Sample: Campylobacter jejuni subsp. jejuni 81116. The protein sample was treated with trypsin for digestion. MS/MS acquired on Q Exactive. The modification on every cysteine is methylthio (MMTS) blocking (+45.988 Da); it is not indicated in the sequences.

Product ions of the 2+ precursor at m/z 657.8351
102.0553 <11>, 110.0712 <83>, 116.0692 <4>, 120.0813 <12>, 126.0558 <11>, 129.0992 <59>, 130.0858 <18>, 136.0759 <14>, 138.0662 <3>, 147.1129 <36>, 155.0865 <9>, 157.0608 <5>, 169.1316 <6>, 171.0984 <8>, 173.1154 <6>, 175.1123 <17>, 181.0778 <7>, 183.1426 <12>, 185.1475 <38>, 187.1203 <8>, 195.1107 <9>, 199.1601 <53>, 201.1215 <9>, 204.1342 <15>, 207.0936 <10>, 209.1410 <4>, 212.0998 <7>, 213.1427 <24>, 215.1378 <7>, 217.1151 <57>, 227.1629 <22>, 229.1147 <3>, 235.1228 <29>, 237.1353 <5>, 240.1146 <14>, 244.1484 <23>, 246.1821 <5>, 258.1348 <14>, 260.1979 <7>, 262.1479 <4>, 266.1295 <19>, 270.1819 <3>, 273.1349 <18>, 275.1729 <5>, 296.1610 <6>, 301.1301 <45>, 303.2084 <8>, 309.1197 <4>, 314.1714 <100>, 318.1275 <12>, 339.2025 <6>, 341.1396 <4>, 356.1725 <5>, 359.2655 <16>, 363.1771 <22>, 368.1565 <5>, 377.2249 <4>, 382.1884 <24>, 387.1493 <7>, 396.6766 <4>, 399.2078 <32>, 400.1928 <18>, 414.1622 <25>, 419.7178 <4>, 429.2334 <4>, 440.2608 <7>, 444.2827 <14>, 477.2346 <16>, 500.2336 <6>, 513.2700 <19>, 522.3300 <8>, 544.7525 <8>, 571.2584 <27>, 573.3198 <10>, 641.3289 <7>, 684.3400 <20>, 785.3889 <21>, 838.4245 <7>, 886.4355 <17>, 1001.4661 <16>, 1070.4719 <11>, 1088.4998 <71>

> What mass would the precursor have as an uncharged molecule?
Mass (neutral) 1313.656 Da, computed as (m/z − 1.00728) × 2.

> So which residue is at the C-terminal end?
It is arginine (R).

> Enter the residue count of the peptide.
A total of 12 residues.

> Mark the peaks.
mz,ion
262.1479,y2
399.2078,y3
571.2584,y5
684.3400,y6
785.3889,y7
886.4355,y8
1001.4661,y9
1088.4998,y10
544.7525,y10^2
429.2334,b4
382.1884,y3-NH3
1070.4719,y10-H2O
318.1275,int. DTT
110.0712,imm H

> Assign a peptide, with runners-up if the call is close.
ILSDTTIGDHSR, near certain

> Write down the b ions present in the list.
b4.

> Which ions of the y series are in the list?
y2, y3, y5, y6, y7, y8, y9 and y10.